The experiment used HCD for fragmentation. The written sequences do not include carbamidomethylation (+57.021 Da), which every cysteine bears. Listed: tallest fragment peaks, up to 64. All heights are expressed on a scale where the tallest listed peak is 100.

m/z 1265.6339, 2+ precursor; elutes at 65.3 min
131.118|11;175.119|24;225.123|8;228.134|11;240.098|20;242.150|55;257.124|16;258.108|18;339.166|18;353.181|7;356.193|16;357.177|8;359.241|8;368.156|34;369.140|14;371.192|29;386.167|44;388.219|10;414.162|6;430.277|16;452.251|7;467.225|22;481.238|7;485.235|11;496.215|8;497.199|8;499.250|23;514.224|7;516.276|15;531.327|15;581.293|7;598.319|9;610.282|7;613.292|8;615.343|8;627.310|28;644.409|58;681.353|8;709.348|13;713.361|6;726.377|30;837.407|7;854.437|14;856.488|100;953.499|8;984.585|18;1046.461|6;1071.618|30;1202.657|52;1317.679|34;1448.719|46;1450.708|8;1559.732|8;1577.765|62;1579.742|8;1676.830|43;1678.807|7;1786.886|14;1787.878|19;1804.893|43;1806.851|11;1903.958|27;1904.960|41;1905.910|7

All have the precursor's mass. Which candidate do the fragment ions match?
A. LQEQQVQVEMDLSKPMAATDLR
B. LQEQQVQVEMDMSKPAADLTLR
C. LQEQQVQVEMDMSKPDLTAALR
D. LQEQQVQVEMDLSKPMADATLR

Choice C (LQEQQVQVEMDMSKPDLTAALR). Totals of matched b and y ions: 15 for A, 18 for B, 22 for C and 15 for D.

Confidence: near certain
Annotation: 175.119 y1, 225.123 b2-17, 228.134 internal-QV, 240.098 internal-QE-18, 242.150 b2, 257.124 internal-QQ, 258.108 internal-QE, 339.166 internal-QVE-18, 353.181 b3-18, 356.193 internal-QQV, 357.177 internal-QVE, 359.241 y3, 368.156 internal-QEQ-18, 371.192 b3, 386.167 internal-QEQ, 430.277 y4, 481.238 b4-18, 485.235 internal-EQQV, 499.250 b4, 514.224 internal-QEQQ, 531.327 y5, 610.282 b5-17, 627.310 b5, 644.409 y6, 709.348 b6-17, 726.377 b6, 837.407 b7-17, 854.437 b7, 856.488 y8, 953.499 b8, 984.585 y9, 1071.618 y10, 1202.657 y11, 1317.679 y12, 1448.719 y13, 1577.765 y14, 1676.830 y15, 1786.886 y16-18, 1787.878 y16-17, 1804.893 y16, 1903.958 y17, 1904.960 y17 13C